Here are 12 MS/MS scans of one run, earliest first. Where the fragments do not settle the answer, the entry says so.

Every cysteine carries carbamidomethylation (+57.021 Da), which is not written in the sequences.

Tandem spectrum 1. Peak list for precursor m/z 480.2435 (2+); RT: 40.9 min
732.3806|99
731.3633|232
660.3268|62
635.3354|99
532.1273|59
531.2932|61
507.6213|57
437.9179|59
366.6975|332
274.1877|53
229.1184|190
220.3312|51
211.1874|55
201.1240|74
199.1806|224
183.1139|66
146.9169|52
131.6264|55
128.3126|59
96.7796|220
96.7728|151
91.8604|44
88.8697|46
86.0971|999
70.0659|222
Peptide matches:
1) IDAEQEVR, 0.99
Chemical formula: C39H66N12O16; Error: +0.5 ppm; Bonds covered: 4 of 7; Residues whose order the peaks leave open: I1-D2, Q5-E6, V7-R8
Identified fragments:
Imm-L/I: 86.10
a2: 201.12
b2: 229.12
y2: 274.19
y4: 531.29
y5: 660.33
y6: 731.36

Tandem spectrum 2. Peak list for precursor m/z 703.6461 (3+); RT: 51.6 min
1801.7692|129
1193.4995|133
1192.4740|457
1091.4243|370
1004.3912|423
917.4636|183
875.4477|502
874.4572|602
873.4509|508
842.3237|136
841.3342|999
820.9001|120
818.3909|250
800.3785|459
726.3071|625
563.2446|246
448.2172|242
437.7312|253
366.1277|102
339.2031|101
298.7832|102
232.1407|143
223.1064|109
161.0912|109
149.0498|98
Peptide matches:
1) KVTDTDGTVTSYDYDSEGR, 0.99
Chemical formula: C87H133N23O38; Error: -0.8 ppm; Bonds covered: 9 of 18; Residues whose order the peaks leave open: K1-T8, S16-E17, G18-R19
Identified fragments:
y2: 232.14
internal-SYD: 366.13
y4: 448.22
y5: 563.24
y6: 726.31
b8-H2O: 800.38
b8: 818.39
y7: 841.33
b9: 917.46
y8: 1004.39
y9: 1091.42
y10: 1192.47

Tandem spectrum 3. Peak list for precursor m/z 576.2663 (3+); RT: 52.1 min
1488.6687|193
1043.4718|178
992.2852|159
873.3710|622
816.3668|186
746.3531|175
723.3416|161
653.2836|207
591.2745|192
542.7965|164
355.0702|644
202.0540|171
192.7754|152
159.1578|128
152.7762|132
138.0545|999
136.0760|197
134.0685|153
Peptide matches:
1) AM[+15.9949]QLSHGIGYEEYGR, 0.90
Chemical formula: C74H111N21O25S; Error: -0.6 ppm; Bonds covered: 4 of 14; Residues whose order the peaks leave open: A1-H6, G7-I8, E11-R15
Identified fragments:
Imm-Y: 136.08
y5: 653.28
y13-NH3^2+: 746.35
y6: 816.37
y7: 873.37
y9: 1043.47
b14-CH4SO: 1488.67

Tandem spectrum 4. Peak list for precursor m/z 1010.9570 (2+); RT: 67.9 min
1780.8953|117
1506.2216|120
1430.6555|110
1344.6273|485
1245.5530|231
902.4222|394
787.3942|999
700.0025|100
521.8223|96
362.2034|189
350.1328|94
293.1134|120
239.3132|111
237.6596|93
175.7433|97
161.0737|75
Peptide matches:
1) YEGNNVVEDVDPNDVGTGK, 0.90
Chemical formula: C84H129N23O35; Error: -1.3 ppm; Bonds covered: 7 of 18; Residues whose order the peaks leave open: Y1-E2, N4-V6, E8-V10, P12-V15, G16-K19
Identified fragments:
b2: 293.11
b3: 350.13
y4: 362.20
y8: 787.39
y9: 902.42
y12: 1245.55
y13: 1344.63

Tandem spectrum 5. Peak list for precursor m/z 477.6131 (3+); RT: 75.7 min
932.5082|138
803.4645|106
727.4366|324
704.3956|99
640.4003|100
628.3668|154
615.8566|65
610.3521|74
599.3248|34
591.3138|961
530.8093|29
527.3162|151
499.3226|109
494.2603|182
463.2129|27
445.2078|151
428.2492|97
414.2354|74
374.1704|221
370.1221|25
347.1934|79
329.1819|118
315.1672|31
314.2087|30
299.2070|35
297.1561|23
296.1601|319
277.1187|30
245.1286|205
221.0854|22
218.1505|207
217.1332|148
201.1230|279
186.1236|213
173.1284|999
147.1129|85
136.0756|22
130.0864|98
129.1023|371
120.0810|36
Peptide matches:
1) SLIGKEVLPFEAK, 0.99
Chemical formula: C67H111N15O19; Error: -0.4 ppm; Bonds covered: 11 of 12; Residues whose order the peaks leave open: S1-L2
Identified fragments:
Imm-F: 120.08
y1-H2O: 129.10
y1-NH3: 130.09
y1: 147.11
a2: 173.13
internal-GK: 186.12
b2: 201.12
internal-PF-CO: 217.13
y2: 218.15
internal-PF: 245.13
internal-FE: 277.12
y5^2+: 296.16
internal-GKE-H2O: 297.16
internal-IGK: 299.21
b3: 314.21
internal-GKE: 315.17
y3-H2O: 329.18
y3: 347.19
internal-PFE: 374.17
internal-GKEV: 414.24
internal-IGKE: 428.25
internal-PFEA: 445.21
y4: 494.26
b5: 499.32
y9^2+: 530.81
y5: 591.31
b6-H2O: 610.35
y11^2+: 615.86
b6: 628.37
y6: 704.40
b7: 727.44
y7: 803.46
y8: 932.51

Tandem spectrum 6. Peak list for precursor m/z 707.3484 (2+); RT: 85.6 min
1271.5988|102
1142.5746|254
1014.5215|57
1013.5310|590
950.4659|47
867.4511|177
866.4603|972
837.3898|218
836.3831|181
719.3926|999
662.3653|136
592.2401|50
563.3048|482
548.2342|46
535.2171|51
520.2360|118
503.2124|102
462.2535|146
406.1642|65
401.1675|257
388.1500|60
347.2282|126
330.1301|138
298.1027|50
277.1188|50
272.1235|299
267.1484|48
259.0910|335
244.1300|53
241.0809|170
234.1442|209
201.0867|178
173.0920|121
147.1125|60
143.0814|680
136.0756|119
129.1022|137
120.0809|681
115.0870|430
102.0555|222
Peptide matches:
1) AAEEFFGVTDLSK, 0.99
Chemical formula: C64H96N14O22; Error: -0.1 ppm; Bonds covered: 11 of 12; Residues whose order the peaks leave open: none
Identified fragments:
Imm-E: 102.06
a2: 115.09
Imm-F: 120.08
y1-H2O: 129.10
b2: 143.08
y1: 147.11
internal-AE-CO: 173.09
internal-AE: 201.09
y2: 234.14
internal-EE-H2O: 241.08
a3: 244.13
internal-EE: 259.09
b3: 272.12
internal-EF: 277.12
internal-AEE: 330.13
y3: 347.23
b4: 401.17
y4: 462.25
a5: 520.24
b5: 548.23
y5: 563.30
y6: 662.37
y7: 719.39
y8: 866.46
y9: 1013.53
y10: 1142.57

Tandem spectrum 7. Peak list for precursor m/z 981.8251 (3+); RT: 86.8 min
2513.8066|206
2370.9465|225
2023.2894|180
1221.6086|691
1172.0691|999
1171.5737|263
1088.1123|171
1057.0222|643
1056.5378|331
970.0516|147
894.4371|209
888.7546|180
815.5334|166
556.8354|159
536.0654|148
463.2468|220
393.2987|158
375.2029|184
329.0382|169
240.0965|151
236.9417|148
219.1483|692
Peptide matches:
1) FVQQVTEPEETKETLQHLLDDTASGK, 0.60
2) something unlisted, 0.40
Identified fragments:
a2: 219.15
b3: 375.20
y5: 463.25
y10: 1056.54
y21^2+: 1171.57

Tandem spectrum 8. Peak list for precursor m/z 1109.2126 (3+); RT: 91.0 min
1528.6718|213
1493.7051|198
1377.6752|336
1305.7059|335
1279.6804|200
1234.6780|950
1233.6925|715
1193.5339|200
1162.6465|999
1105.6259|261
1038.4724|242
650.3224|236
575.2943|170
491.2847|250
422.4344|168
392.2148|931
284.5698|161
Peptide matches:
1) HDGIVQSVNQDIADGATGDQAAGPYIQIVSTGK, 0.90
Chemical formula: C141H225N41O52; Error: -1.9 ppm; Bonds covered: 8 of 32; Residues whose order the peaks leave open: H1-Q6, S7-D11, I12-A13, D14-A21, P24-I28, S30-K33
Identified fragments:
y4: 392.21
y5: 491.28
b6: 650.32
b21-NH3^2+: 1038.47
y10: 1105.63
y11: 1162.65
b11: 1193.53
y12: 1233.69
b13: 1377.68

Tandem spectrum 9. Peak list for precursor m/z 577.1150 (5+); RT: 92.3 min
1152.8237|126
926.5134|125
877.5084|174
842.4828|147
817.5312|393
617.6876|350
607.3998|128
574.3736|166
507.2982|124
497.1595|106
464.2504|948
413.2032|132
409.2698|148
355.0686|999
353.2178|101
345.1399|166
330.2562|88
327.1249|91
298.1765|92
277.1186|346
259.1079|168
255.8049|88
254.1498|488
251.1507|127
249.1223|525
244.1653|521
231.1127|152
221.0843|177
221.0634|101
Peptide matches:
1) EFLPVTDQTPALTLHEGNTPLIHLPK, 0.60
2) something unlisted, 0.40
Identified fragments:
y2: 244.17
a2: 249.12
b2-H2O: 259.11
b2: 277.12
internal-PVT: 298.18
internal-TDQ: 345.14
y7^2+: 409.27
internal-PVTD: 413.20
internal-PLIHL: 574.37
y5: 607.40
y17^3+: 617.69
y7: 817.53
y16^2+: 877.51

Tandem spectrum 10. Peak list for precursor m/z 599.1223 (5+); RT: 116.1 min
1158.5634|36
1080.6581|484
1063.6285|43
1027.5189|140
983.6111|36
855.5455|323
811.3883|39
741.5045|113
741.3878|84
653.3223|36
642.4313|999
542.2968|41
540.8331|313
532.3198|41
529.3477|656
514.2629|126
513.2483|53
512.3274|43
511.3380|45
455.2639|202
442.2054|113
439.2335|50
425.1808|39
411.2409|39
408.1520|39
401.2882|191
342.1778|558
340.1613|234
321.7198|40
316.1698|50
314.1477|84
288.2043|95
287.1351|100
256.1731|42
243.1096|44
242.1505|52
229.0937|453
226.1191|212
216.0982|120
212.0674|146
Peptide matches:
1) NNILSQASQAMLAQANQQPQNVLQLLR, 0.99
Chemical formula: C126H215N41O41S; Error: +1.0 ppm; Bonds covered: 15 of 26; Residues whose order the peaks leave open: Q6-A7, S8-A10, L12-Q18, L26-R27
Identified fragments:
b2-NH3: 212.07
internal-SQ: 216.10
internal-QP: 226.12
b2: 229.09
internal-LQ: 242.15
internal-NQ: 243.11
internal-SQA: 287.14
y2: 288.20
internal-QAN: 314.15
internal-AML: 316.17
y5^2+: 321.72
internal-PQN: 340.16
b3: 342.18
y3: 401.29
internal-PQNV: 439.23
internal-QANQ: 442.21
b4: 455.26
y4-H2O: 511.34
y4-NH3: 512.33
y4: 529.35
y9-NH3^2+: 532.32
y9^2+: 540.83
b5: 542.30
y5: 642.43
b6-NH3: 653.32
b7: 741.39
y6: 741.50
b8-NH3: 811.39
y7: 855.55
y8: 983.61
b10: 1027.52
y9-NH3: 1063.63
y9: 1080.66
b11: 1158.56

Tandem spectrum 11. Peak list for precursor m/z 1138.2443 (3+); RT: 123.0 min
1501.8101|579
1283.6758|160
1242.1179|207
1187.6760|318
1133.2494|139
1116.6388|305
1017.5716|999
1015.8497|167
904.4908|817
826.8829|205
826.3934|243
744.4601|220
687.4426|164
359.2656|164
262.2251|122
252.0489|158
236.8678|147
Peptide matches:
1) AGVLETTFKEETETDLFGEQAVLCGGLSALVK, 0.90
Chemical formula: C150H242N36O52S; Error: -0.3 ppm; Bonds covered: 9 of 31; Residues whose order the peaks leave open: A1-D15, L16-F17, G18-Q20, G26-A29, L30-K32
Identified fragments:
y3: 359.27
y7: 687.44
y8: 744.46
b15^2+: 826.39
y9: 904.49
y10: 1017.57
y11: 1116.64
y12: 1187.68
y15: 1501.81

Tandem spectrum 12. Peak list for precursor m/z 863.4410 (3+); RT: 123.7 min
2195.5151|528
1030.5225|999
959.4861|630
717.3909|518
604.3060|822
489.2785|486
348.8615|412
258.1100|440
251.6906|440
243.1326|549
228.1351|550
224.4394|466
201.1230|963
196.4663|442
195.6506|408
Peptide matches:
1) AEGLDIPNEVMLYIANQIDSNIR, 0.90
Chemical formula: C112H182N30O38S; Error: +2.3 ppm; Bonds covered: 6 of 22; Residues whose order the peaks leave open: A1-G3, L4-I14, N16-Q17, S20-R23
Identified fragments:
internal-NI: 228.14
b3: 258.11
y4: 489.28
y5: 604.31
y6: 717.39
y8: 959.49
y9: 1030.52

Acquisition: Organisms in this study: Escherichia coli and Bacillus subtilis subsp. subtilis 6051-HGW. Digestion enzyme: trypsin. The mass spectrometer used was Q Exactive Plus, with HCD as the fragmentation method.